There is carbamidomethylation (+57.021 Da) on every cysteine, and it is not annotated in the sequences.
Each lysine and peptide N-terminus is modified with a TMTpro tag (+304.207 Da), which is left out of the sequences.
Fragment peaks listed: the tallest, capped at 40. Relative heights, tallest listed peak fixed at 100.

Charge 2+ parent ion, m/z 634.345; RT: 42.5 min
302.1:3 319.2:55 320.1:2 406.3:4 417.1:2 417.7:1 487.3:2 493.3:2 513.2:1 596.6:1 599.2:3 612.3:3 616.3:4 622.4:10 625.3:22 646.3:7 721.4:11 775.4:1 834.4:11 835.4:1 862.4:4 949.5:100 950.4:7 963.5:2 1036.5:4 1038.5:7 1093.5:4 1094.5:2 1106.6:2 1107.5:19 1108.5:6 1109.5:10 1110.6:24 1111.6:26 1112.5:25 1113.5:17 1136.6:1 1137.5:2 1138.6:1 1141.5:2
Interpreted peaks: y3 +SGR (319.2), y6 +VID (646.3), y8 +SE (862.4), b1 +T (406.3), b2 +S (493.3), b3 +E (622.4), b4 +V (721.4), b5 +I (834.4), b6 +D (949.5), b7 +S (1036.5), b8 +G (1093.5), y3-NH3 (302.1), precursor-H2O++ (625.3), b5 M+1 (835.4), b6 M+1 (950.4), b8 M+1 (1094.5)
Peptide call: TSEVIDSGR (99%)
Mods: only the fixed ones | Formula: C46[13C]7H91N13[15N]2O20 | Explained intensity: 60% | Backbone bonds with an ion: 8 of 8 | Neutral mass: 1266.675 Da

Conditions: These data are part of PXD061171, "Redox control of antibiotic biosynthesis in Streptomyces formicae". Organism: Streptomyces formicae. Digestion of the proteins employed trypsin. The instrument was Orbitrap Eclipse, and the fragmentation method was CID. Expect fragment mass errors of up to 0.5 m/z.